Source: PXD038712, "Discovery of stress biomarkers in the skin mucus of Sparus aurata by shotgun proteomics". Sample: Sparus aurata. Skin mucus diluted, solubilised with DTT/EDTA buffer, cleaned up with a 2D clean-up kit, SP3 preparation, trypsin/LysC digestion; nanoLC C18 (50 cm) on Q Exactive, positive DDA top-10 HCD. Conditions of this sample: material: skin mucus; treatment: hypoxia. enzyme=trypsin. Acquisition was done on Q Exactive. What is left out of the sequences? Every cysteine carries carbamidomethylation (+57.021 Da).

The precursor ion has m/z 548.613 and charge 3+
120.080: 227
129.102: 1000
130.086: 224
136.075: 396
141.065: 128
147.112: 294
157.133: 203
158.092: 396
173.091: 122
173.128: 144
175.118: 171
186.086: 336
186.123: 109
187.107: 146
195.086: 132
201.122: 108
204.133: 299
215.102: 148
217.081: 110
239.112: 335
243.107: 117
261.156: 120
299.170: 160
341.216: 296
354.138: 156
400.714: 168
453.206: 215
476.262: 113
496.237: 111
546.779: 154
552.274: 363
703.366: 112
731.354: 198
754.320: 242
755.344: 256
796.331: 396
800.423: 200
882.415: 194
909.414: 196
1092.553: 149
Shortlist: {"THDVVPLKEEYEGK": 0.99}
Modifications: none | Calculated monoisotopic mass: 1642.8203 Da | Share of listed intensity explained: 50% | Backbone bonds with an ion: 9 of 13 | Stretches of unproven order: T1-H2, P6-L7, Y11-E12
Fragment annotation:
- 129.102: y1-H2O
- 130.086: y1-NH3
- 136.075: imm(Y)
- 147.112: y1
- 186.123: y2-H2O
- 187.107: y2-NH3
- 204.133: y2
- 239.112: b2
- 354.138: b3
- 453.206: b4
- 496.237: y4
- 546.779: y9^2
- 552.274: b5
- 703.366: y12^2
- 754.320: y6
- 882.415: y7
- 1092.553: y9